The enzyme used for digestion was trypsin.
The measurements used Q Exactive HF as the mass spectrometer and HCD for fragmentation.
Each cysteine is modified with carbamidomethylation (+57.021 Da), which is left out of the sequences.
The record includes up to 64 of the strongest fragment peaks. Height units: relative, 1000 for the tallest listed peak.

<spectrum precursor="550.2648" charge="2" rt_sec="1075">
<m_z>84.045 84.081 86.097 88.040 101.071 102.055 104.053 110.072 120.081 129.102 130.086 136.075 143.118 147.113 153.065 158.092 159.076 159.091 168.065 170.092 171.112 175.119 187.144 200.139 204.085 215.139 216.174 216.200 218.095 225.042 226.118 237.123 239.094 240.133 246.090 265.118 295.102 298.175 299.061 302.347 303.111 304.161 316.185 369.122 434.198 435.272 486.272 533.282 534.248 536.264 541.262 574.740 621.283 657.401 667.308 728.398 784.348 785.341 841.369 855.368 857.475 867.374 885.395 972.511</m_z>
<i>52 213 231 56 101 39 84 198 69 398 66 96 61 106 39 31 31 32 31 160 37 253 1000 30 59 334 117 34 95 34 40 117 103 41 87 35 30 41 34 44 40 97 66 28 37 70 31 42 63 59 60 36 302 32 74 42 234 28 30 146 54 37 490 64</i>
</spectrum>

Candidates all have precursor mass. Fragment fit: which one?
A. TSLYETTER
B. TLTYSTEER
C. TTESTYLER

B, i.e. TLTYSTEER. b and y ions matched in the spectrum: 2 for A, 8 for B and 2 for C.

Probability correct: 0.99
Peak labels:
* 175.119 = y1
* 304.161 = y2
* 534.248 = y4
* 621.283 = y5
* 784.348 = y6
* 885.395 = y7
* 215.139 = b2
* 316.185 = b3
* 158.092 = y1-NH3
* 434.198 = y7-H2O++
* 298.175 = b3-H2O
* 187.144 = a2
* 541.262 = precursor-H2O++
* 237.123 = internal-TY-CO
* 265.118 = internal-TY
* 84.045 = immonium E-H2O
* 86.097 = immonium L/I
* 102.055 = immonium E
* 136.075 = immonium Y
Probable second peptide in the scan: NMGMMGSGTSK (2+, m/z 550.73): y1 147.113, b2 246.090, b3 303.111, y6 536.264, y7 667.308, y9 855.368